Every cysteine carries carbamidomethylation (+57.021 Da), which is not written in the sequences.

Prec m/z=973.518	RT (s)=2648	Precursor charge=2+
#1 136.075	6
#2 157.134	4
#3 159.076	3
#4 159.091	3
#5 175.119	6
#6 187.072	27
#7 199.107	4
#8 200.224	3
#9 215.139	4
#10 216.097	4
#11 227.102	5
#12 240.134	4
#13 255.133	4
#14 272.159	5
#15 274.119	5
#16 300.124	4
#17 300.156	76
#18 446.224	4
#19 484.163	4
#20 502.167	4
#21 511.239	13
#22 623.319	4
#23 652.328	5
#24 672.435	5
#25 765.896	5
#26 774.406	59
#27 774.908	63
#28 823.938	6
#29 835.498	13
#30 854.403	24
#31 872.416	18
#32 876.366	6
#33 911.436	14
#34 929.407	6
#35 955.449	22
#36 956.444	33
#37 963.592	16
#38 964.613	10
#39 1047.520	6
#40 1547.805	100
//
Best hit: DALVPEENDKYTVIALR
How sure: 90%
Modifications: none | Elemental formula: C86H140N22O29 | Share of listed intensity explained: 65% | Residues whose order the peaks leave open: D1-A2, P5-D9, T12-L16
Explained peaks: 1547.805 is y13; 300.156 is b3; 774.908 is y13(2+) 13C; 774.406 is y13(2+); 187.072 is b2; 963.592 is y8; 835.498 is y7; 175.119 is y1; 136.075 is immonium Y; 823.938 is y14(2+); 227.102 is PE internal; 272.159 is a3; 765.896 is y13-NH3(2+); 672.435 is y6; 199.107 is PE-CO internal; 159.076 is a2

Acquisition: Digestion enzyme: trypsin. Mass spectrometer: Q Exactive HF. Fragmentation method: HCD.